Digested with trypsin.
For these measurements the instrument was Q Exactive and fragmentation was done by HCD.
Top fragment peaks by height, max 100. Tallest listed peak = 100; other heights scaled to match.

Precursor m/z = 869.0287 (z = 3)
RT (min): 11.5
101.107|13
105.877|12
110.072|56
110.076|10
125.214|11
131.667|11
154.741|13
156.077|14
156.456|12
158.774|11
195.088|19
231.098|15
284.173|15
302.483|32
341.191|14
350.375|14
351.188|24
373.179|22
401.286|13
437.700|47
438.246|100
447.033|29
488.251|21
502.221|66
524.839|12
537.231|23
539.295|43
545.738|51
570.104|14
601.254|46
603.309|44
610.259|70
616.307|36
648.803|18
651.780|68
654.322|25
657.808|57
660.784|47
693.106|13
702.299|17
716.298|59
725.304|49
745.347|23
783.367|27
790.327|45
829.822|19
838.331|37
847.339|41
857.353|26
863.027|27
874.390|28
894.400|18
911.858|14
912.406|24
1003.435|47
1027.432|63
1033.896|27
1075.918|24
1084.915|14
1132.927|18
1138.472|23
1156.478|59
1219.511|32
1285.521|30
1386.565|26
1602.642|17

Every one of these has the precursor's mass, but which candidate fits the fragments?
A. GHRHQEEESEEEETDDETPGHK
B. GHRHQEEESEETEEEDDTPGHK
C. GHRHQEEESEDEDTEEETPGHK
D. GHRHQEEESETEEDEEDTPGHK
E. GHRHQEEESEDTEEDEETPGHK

Option D, GHRHQEEESETEEDEEDTPGHK.

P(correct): 99%
Peak annotations:
  101.107 immonium K
  110.072 immonium H
  195.088 b2
  231.098 internal-ET
  284.173 y2
  341.191 y3
  351.188 b3
  373.179 b6^2
  437.700 b7^2
  438.246 y4
  488.251 b4
  502.221 b8^2
  539.295 y5
  545.738 b9^2
  601.254 b10-H2O^2
  610.259 b10^2
  616.307 b5
  651.780 b11-H2O^2
  654.322 y6
  660.784 b11^2
  716.298 b12-H2O^2
  725.304 b12^2
  745.347 b6
  783.367 y7
  838.331 b14-H2O^2
  847.339 b14^2
  863.027 precursor-H2O^3
  874.390 b7
  894.400 y8-H2O
  911.858 b15^2
  912.406 y8
  1003.435 b8
  1027.432 y9
  1033.896 b17^2
  1138.472 y10-H2O
  1156.478 y10
  1219.511 b10
  1285.521 y11
  1386.565 y12
  1602.642 y14